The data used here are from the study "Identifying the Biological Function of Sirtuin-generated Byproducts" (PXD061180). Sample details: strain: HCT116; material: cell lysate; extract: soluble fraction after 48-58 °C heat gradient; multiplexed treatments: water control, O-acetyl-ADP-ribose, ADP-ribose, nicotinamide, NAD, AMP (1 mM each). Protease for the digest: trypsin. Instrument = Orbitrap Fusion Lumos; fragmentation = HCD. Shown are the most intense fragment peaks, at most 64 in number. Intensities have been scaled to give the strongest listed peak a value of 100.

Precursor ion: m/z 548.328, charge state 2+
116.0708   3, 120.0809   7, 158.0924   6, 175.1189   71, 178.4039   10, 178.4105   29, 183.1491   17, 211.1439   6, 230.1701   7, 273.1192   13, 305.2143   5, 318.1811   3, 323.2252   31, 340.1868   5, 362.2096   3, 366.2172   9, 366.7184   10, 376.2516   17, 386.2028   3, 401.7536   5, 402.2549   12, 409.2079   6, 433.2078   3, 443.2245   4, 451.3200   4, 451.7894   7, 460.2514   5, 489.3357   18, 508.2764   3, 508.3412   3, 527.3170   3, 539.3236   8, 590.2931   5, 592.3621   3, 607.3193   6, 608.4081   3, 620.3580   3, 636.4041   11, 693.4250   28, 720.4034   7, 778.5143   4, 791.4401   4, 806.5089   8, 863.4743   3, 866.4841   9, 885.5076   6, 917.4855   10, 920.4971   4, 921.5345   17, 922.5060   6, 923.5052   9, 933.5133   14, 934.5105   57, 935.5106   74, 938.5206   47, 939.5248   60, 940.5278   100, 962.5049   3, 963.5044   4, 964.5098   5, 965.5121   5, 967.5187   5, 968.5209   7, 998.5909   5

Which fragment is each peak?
[(120.0809, "F immonium"), (158.0924, "y1-NH3"), (175.1189, "y1"), (273.1192, "y2-NH3"), (305.2143, "whole tag"), (318.1811, "int LFG"), (376.2516, "b1"), (386.2028, "y3-NH3"), (433.2078, "int FGLD"), (443.2245, "y4-NH3"), (460.2514, "y4"), (489.3357, "b2"), (539.3236, "prec-H2O²⁺"), (590.2931, "y5-NH3"), (607.3193, "y5"), (608.4081, "a3"), (636.4041, "b3"), (693.4250, "b4"), (720.4034, "y6"), (778.5143, "a5"), (806.5089, "b5"), (921.5345, "b6")]

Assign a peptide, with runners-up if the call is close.
1. [TMTpro]-ALFGLDR (very high, 99%)

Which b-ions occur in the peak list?
b1, b2, b3, b4, b5 and b6.

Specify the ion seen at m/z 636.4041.
The annotation at m/z 636.4041 is b3, which stands for the first 3 residues (ALF), charge 1+.